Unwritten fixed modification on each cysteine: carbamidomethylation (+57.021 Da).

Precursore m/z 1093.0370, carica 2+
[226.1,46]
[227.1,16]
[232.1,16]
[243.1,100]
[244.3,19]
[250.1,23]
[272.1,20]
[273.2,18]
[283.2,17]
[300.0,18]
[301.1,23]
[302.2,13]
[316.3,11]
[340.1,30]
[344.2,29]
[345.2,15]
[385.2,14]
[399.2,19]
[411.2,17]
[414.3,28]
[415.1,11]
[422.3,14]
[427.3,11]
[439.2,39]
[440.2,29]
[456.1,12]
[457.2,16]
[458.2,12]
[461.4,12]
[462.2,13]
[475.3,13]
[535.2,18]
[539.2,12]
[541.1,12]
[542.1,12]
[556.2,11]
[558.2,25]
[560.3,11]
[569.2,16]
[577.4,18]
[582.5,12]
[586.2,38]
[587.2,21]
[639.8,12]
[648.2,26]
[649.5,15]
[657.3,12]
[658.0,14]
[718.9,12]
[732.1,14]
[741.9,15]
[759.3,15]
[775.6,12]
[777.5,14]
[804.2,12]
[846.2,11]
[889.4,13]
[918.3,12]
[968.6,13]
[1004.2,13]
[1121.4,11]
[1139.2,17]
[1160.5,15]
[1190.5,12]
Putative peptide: NQPVFPDTFLTYNWLVSGS
Reliability: 90%
Alternative assignments: none close
Elemental formula: C103H145N23O30
Precursor mass error: +3.1 ppm
Matched intensity: 33%
From protein: Bis(5'-nucleosyl)-tetraphosphatase, symmetrical (yqeK, P54456)
Observed mass: 2184.059 Da
Fragment annotation: {"226.1": "b2-NH3", "243.1": "b2", "250.1": "y3", "340.1": "b3", "411.2": "a4", "422.3": "b4-NH3", "439.2": "b4", "462.2": "y5", "558.2": "a5", "569.2": "b5-NH3", "586.2": "b5", "648.2": "y6"}

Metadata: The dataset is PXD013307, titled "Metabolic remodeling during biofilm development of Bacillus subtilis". Material from Bacillus subtilis subsp. subtilis NCIB 3610 = ATCC 6051 = DSM 10 was analysed. The sample: strain: NCIB 3610; material: pellicle biofilm cells; time: 28 h. Protease used: trypsin. Fragmentation type: HCD. Expect fragment mass errors of up to 0.5 m/z.